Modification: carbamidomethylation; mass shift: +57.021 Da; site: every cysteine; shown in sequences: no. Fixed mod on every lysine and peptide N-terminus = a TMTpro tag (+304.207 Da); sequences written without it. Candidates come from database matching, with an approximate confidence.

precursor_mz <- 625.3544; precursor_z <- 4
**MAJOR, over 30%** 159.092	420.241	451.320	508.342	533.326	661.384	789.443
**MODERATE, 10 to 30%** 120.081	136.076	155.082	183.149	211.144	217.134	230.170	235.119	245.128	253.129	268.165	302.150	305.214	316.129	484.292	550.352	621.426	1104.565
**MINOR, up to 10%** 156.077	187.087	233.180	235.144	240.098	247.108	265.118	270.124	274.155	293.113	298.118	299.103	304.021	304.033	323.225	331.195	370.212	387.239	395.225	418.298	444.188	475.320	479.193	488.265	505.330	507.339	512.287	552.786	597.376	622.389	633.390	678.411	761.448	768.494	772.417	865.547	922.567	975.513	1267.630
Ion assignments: Imm-F (120.081); Imm-Y (136.076); int(GP) (155.082); Imm-W (159.092); int(PL-CO) (183.149); int(PL) (211.144); int(PF-CO) (217.134); int(PF) (245.128); int(EY-CO) (265.118); int(PLG) (268.165); int(EY) (293.113); int(WE-H2O) (298.118); int(GPF) (302.150); intact tag (305.214); int(WE) (316.129); b1 (420.241); int(QWE) (444.188); y1 (451.320); int(WEY) (479.193); a2 (505.330); y2 (508.342); int(PLGPF) (512.287); b2 (533.326); y3 (621.426); a3 (633.390); b3 (661.384); a4 (761.448); y4 (768.494); b4-NH3 (772.417); b4 (789.443); y5 (865.547); y6 (922.567); b6 (1104.565); b7 (1267.630)
Leading candidate: DIQQWEYVPLGPFLGK (confidence 0.99)
Modified residues: only the fixed ones | Chemical formula: C107[13C]14H182N22[15N]4O30 | Intensity explained: 78% | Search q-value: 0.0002 | Observed mass: 2497.388 Da | Stretches of unproven order: W5-E6, V8-L10

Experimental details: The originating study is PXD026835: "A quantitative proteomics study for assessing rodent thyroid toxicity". Biological source: Rattus norvegicus. Male Wistar rats were fed the direct thyroid toxicant propylthiouracil or the indirect toxicant phenytoin at two doses for 2 or 4 weeks, or 4 weeks plus 2 weeks recovery, with vehicle-diet controls, to study thyroid toxicity by multi-omics. Liver and thyroid proteomes were measured in TMTpro 16-plex mixes, each combining treatment groups, controls and a pooled reference. The runs here are the two fractions of one liver TMT mix. The sample: strain: Wistar (RjHan:WI), male; material: liver; fraction: 1. Protease for the digest: trypsin. Instrument: Q Exactive HF, HCD.